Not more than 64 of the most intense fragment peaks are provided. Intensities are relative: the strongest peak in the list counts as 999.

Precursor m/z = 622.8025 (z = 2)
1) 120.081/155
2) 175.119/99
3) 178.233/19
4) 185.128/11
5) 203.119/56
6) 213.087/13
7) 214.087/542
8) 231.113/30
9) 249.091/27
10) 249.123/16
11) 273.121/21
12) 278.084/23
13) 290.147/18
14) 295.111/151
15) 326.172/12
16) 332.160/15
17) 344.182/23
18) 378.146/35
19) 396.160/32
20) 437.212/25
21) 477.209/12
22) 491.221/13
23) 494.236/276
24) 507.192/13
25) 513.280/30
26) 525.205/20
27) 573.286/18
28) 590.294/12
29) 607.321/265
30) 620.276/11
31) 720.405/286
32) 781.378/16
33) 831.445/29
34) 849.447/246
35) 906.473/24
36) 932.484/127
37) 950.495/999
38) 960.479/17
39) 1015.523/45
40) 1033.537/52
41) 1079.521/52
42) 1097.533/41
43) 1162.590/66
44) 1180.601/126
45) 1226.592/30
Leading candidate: FM(+15.99)TELLGFDR [very high]
Modified residues: oxidation on M2; Formula: C56H85N13O17S; Mass error: -0.2 ppm; Explained intensity: 75%; Cleavages seen: 9 of 9; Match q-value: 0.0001; Order not shown by the fragments: none
What each peak is: 950.495 y8, 720.405 y6, 494.236 y4, 607.321 y5, 849.447 y7, 120.081 immonium F, 295.111 b2, 932.484 y8-H2O, 175.119 y1, 1079.521 y9-H2O, 1033.537 y9-CH4SO, 1097.533 y9, 378.146 b3-H2O, 396.160 b3, 231.113 b2-CH4SO, 831.445 y7-H2O, 249.091 int. M(+15.99)T, 437.212 y3, 344.182 int. TEL, 273.121 y2-NH3, 525.205 b4, 290.147 y2, 332.160 b3-CH4SO, 491.221 int. M(+15.99)TEL, 507.192 b4-H2O, 590.294 y5-NH3, 326.172 int. TEL-H2O, 477.209 y4-NH3, 620.276 b5-H2O

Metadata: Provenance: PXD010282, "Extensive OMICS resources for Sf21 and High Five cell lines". Species listed for the study: Spodoptera frugiperda and Trichoplusia ni. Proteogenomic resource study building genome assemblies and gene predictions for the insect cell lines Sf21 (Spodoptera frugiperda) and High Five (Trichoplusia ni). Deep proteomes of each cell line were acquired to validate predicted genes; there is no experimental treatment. Digestion enzyme: trypsin. Fragments with a clear isotope pattern were recalculated as singly charged ions.